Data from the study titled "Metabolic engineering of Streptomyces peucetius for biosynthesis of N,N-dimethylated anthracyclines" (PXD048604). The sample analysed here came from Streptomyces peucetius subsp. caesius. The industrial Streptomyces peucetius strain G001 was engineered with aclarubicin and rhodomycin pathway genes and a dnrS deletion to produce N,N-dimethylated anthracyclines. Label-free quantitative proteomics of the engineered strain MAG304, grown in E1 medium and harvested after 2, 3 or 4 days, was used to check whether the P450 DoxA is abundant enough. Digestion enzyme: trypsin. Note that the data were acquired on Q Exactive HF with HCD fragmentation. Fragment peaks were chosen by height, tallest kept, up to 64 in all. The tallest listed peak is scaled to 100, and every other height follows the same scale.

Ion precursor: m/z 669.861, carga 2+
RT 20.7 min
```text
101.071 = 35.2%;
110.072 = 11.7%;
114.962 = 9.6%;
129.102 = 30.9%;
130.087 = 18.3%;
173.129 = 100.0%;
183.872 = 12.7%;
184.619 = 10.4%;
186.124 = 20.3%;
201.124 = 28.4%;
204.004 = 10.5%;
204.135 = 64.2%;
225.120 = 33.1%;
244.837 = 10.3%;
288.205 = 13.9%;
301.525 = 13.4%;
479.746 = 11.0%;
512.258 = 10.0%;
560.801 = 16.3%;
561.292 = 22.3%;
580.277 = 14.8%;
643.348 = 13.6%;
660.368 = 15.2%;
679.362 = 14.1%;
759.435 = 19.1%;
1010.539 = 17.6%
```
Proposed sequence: TVQNHVQNTLGK
P(correct): 90%
Modified residues: none
Molecular formula: C56H95N19O19
Monoisotopic mass: 1337.7052 Da
Matched intensity: 77%
Backbone bonds with an ion: 5 of 11
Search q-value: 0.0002
Protein's organism: Streptomyces peucetius
Precursor neutral mass: 1337.707 Da
Order not fixed by the main ion series: T1-V2, N4-H5, Q7-L10, G11-K12
Marked peaks: a2 at 173.129, y2 at 204.135, imm Q at 101.071, y1-18 at 129.102, b2 at 201.124, y10-17^2+ at 561.292, y2-18 at 186.124, y7 at 759.435, y1-17 at 130.087, y9 at 1010.539, y10-18^2+ at 560.801, y6 at 660.368, b5 at 580.277, b6 at 679.362, y6-17 at 643.348, imm H at 110.072